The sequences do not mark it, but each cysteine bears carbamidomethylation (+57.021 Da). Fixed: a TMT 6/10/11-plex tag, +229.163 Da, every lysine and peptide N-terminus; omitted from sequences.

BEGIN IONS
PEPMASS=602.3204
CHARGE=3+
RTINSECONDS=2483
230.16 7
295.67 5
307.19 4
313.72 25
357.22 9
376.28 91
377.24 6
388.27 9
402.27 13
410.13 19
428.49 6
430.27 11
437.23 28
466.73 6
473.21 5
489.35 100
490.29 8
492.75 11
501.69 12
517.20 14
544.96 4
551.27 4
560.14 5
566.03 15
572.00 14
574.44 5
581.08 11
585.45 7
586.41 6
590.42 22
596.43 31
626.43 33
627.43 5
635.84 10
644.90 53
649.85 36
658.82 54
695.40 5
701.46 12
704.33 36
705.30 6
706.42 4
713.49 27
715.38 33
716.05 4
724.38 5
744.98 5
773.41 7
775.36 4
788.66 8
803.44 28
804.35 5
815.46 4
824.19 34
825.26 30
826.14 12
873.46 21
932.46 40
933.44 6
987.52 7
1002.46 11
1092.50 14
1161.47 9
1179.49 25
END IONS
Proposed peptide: SLCNVECSHLK
Estimated probability: 99%
Molecular formula: C70[13C]8H131N19[15N]2O23S2
Share of listed intensity explained: 69%
Cleavages seen: 9 of 10
Taxon: Homo sapiens
Neutral mass: 1803.939 Da
Order not fixed by the main ion series: C3-N4
Fragment assignments: 313.72 = y3^2; 357.22 = y4^2; 376.28 = y1; 377.24 = y1 isotope; 402.27 = a2 or b5^2; 430.27 = b2; 437.23 = y5^2; 466.73 = b6^2; 489.35 = y2; 490.29 = y2 isotope; 492.75 = y6-H2O^2; 501.69 = y6^2; 551.27 = y7^2; 590.42 = b8^2 or b3; 596.43 = precursor-H2O^3; 626.43 = y3; 627.43 = y3 isotope; 649.85 = b9-H2O^2; 658.82 = b9^2; 695.40 = y4-H2O; 704.33 = b4; 705.30 = b4 isotope; 713.49 = y4; 715.38 = b10^2; 744.98 = y10^2; 803.44 = b5; 804.35 = b5 isotope; 873.46 = y5; 932.46 = b6; 933.44 = b6 isotope; 1002.46 = y6; 1092.50 = b7; 1179.49 = b8

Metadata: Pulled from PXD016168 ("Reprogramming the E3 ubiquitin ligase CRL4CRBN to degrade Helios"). Sample source (organism): Homo sapiens. The sample: run type: fraction series; strain: Jurkat; material: cells; health: T-cell acute lymphoblastic leukemia cell line; time: 4 hours; tmt channels: vehicle (DMSO) x3, ALV1 1 µM, ALV2 1 µM; fraction: 1. The digest was prepared with trypsin. Setup: Orbitrap Fusion Lumos, CID. Fragment tolerance: 0.5 m/z.